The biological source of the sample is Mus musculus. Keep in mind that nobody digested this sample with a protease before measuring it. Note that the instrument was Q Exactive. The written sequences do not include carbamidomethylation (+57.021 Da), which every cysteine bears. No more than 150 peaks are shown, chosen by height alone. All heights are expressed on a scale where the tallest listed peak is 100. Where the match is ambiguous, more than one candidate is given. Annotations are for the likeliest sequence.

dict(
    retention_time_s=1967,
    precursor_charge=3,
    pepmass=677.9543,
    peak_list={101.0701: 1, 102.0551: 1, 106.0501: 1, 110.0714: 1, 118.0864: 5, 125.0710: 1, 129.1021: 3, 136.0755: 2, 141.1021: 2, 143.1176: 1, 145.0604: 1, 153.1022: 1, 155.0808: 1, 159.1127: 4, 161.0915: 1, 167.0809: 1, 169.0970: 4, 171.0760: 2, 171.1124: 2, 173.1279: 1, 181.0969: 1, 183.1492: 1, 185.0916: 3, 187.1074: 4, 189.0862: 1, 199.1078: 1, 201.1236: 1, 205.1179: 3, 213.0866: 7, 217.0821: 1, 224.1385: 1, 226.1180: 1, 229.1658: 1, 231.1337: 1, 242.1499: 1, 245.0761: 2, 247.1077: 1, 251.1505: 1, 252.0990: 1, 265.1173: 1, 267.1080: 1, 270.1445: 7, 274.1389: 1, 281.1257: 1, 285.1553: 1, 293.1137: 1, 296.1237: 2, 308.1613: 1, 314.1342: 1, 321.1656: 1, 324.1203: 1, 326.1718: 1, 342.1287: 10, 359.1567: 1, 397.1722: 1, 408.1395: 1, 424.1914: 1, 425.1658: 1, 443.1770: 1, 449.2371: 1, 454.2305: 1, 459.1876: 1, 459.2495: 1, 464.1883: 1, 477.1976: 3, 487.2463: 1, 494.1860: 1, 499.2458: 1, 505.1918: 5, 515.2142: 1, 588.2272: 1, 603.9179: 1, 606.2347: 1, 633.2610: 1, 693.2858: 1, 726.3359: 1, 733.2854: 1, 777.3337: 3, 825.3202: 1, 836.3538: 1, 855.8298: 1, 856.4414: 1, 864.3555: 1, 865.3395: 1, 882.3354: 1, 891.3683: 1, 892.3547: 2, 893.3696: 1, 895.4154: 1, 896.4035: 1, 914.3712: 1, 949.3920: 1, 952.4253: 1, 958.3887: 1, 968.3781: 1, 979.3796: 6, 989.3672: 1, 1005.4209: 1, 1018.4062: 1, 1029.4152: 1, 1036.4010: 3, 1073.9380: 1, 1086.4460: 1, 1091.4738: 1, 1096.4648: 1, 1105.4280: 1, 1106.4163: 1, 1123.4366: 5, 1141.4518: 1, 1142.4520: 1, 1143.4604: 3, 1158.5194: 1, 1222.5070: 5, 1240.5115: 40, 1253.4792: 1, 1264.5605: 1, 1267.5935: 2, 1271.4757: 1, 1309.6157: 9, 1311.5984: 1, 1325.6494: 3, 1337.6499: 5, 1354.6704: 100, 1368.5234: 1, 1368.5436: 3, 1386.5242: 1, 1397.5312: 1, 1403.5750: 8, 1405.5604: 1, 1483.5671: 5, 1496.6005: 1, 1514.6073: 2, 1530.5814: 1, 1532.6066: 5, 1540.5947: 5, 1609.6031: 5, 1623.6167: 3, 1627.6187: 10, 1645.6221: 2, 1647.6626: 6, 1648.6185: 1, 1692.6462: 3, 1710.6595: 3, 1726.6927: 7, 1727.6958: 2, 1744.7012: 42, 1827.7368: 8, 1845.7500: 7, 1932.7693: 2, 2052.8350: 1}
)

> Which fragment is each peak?
y1 +V at 118.0864, y2 +S at 205.1179, y7 at 777.3337, y8 +D at 892.3547, y9 +H at 1029.4152, y9++ at 515.2142, y10 +G at 1086.4460, y11 +G at 1143.4604, y12 +P at 1240.5115, y13 +Y at 1403.5750, y14 +E at 1532.6066, y15 +D at 1647.6626, y16 +P at 1744.7012, y17 +T at 1845.7500, y18 +S at 1932.7693, b2 +VS at 187.1074, b17 at 1827.7368, b17++ at 914.3712, y4-H2O at 359.1567, y12-H2O at 1222.5070, y13-H2O++ at 693.2858, y14-H2O at 1514.6073, y16-H2O at 1726.6927, y18-NH3++ at 958.3887, b2-H2O at 169.0970, b3-H2O at 270.1445, a2 at 159.1127, int. GS at 145.0604, int. PG at 155.0808, int. ST-CO at 161.0915, int. ST-H2O at 171.0760, int. TP-CO at 171.1124, int. TP-H2O at 181.0969, int. PD-CO at 185.0916, int. ST at 189.0862, int. TP at 199.1078, int. PD at 213.0866, int. DE-CO at 217.0821, int. DE at 245.0761, int. EY-CO at 265.1173, int. EY at 293.1137, int. TPD-H2O at 296.1237, int. TPD at 314.1342, int. PDE-H2O at 324.1203, int. PDE at 342.1287, int. DEY at 408.1395, int. TPDE at 443.1770, int. PGGHD at 464.1883, int. PDEY at 505.1918, imm E at 102.0551, imm H at 110.0714, imm Y at 136.0755, y16-H2O iso1 at 1727.6958

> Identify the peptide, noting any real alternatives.
1. VSTPDEYPGGHDREDDGSV	secure, 99%

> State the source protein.
Synemin (Synm, Q70IV5), residues 832 to 850.